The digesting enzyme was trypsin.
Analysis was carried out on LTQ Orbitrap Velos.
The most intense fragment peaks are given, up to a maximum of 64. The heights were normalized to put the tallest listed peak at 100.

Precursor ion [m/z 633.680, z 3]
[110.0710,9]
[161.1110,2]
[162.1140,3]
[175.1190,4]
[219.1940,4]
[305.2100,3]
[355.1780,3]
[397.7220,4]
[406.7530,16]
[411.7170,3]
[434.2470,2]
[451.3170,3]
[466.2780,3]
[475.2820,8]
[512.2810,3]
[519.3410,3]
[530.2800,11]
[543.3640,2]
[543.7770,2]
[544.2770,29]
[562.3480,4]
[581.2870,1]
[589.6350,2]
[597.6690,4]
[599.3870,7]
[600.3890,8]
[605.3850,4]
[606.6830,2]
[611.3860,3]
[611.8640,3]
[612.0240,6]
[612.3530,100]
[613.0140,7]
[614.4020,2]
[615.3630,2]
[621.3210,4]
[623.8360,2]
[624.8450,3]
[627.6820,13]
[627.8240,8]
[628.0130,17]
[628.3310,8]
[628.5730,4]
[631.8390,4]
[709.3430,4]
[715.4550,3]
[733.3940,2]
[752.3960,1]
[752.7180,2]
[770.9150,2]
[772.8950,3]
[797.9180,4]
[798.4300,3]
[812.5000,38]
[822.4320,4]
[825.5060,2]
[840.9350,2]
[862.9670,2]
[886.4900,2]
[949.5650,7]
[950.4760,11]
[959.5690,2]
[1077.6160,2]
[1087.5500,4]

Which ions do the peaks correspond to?
y1: 175.12
y5: 543.36
y6: 614.40
y7: 715.46
y8: 812.50
y8++: 406.75
y9: 949.57
y9++: 475.28
y10: 1077.62
y13++: 733.39
b1: 434.25
b2: 581.29
b3: 709.34
b4: 822.43
b5: 950.48
b6: 1087.55
b6++: 544.28
b11++: 770.92
b13++: 862.97
y9-H2O++: 466.28
b5-CH4SO: 886.49
p-CH4SO+++: 612.35
p-H2O+++: 627.68
p-NH3+++: 628.01
immonium H: 110.07
whole tag: 305.21

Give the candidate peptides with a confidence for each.
(+304.21)-EM(+15.99)QIQHPTAALIAR
Reliability: 0.99
Alternative assignments: nothing close

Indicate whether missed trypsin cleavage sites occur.
None were missed.

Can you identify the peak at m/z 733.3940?
The peak at m/z 733.3940 is the ion y13++, which here means the last 13 residues (MQIQHPTAALIAR), charge 2+.

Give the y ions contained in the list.
y1, y5, y6, y7, y8, y9, y10 and y13.